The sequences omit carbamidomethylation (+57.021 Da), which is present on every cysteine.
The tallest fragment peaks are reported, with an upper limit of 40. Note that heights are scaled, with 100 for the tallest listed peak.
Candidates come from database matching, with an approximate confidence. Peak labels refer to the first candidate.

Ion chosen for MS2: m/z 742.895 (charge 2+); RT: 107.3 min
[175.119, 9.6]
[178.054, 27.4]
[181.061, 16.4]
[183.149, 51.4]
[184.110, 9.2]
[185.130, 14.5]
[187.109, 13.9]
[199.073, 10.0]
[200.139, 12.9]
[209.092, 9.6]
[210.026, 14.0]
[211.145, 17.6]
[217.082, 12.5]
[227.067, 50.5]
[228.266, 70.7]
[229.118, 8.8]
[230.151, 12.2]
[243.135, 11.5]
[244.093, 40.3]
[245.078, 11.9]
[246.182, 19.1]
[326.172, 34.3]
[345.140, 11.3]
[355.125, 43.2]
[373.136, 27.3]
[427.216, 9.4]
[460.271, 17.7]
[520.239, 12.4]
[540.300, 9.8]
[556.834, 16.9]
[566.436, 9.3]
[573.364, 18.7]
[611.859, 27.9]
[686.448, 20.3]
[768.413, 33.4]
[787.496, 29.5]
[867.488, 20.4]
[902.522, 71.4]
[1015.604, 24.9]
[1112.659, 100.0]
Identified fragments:
- y2 +VK, 246.182
- y5 +LDV, 573.364
- y6 +L, 686.448
- y7 +T, 787.496
- y8 +D, 902.522
- y9 +I, 1015.604
- y10 +P, 1112.659
- y10(2+), 556.834
- b2 +ED, 245.078
- b3 +Q, 373.136
- y11-H2O(2+), 611.859
- b2-H2O, 227.067
- b3-H2O, 355.125
- a2, 217.082
- a3, 345.140
- int(PI-CO), 183.149
- int(PI), 211.145
- int(ID), 229.118
- int(DQ), 244.093
- int(PID), 326.172
Top candidate: EDQPIDTLLDVVK - 99%
Monoisotopic mass: 1483.7770 Da | Explained intensity: 65% | Cleavages seen: 8 of 12 | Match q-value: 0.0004 | Observed mass: 1483.775 Da | Order not fixed by the main ion series: E1-D2, L9-V11, V12-K13

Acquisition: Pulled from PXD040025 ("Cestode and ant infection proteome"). Derived from Temnothorax nylanderi. Digestion: trypsin. Instrument: Q Exactive HF, HCD.